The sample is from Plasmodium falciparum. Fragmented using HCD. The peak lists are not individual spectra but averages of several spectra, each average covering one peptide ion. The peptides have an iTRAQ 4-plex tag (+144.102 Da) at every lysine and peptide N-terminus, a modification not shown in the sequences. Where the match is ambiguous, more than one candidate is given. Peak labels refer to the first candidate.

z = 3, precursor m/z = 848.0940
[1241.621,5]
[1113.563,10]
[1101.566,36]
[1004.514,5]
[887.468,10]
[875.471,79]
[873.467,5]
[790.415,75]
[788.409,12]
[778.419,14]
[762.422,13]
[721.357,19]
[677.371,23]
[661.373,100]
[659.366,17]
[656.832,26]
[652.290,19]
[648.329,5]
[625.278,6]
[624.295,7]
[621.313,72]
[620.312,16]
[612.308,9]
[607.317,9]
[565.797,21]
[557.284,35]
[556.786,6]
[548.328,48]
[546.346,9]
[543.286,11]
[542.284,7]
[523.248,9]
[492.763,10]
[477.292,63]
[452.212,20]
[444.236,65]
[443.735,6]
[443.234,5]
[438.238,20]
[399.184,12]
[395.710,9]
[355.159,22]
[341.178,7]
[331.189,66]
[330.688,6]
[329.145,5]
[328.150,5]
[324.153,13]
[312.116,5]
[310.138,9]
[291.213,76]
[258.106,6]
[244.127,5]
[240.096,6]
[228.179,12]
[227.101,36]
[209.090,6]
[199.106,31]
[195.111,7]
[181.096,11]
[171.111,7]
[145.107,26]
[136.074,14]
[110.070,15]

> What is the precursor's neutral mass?
Computed: 2541.260 Da. Method: (m/z − 1.00728) × 3.

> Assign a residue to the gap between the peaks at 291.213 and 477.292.
The residue mass of tryptophan (W) is 186.079, which matches the gap of 186.079.

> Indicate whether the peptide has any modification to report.
No, there is none to report.

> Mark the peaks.
145.107 cleaved tag; 171.111 int(PT-CO); 181.096 int(PT-H2O); 195.111 int(PP); 199.106 int(PT); 209.090 int(EP-H2O); 227.101 int(EP); 240.096 int(EQ-H2O); 258.106 int(EQ); 291.213 y1; 310.138 int(EPT-H2O); 324.153 int(EPP); 328.150 int(EPT); 329.145 int(EQA); 331.189 b3++; 355.159 int(PEQ); 395.710 b4++; 399.184 int(PTEA); 438.238 y6++; 444.236 b5++; 452.212 int(PPEQ); 477.292 y2; 492.763 b6++; 523.248 int(PPEQA); 542.284 y8-H2O++; 546.346 b2; 548.328 y3; 557.284 b7++; 612.308 b8-H2O++; 621.313 b8++; 625.278 int(PEPTEA); 652.290 int(PPEQAE); 656.832 b9++; 659.366 y4-H2O; 661.373 b3; 677.371 y4; 721.357 b10++; 762.422 a4; 778.419 y5; 790.415 b4; 875.471 y6; 887.468 b5; 1004.514 y7; 1101.566 y8; 1113.563 b7; 1241.621 b8

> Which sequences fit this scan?
#1 KEDEPPEQAEPEPTEAWK (high, 99%)

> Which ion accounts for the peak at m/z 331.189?
m/z 331.189 is assigned as b3++, that is, the first 3 residues (KED), charge 2+.

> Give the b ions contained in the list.
b2, b3, b4, b5, b6, b7, b8, b9 and b10.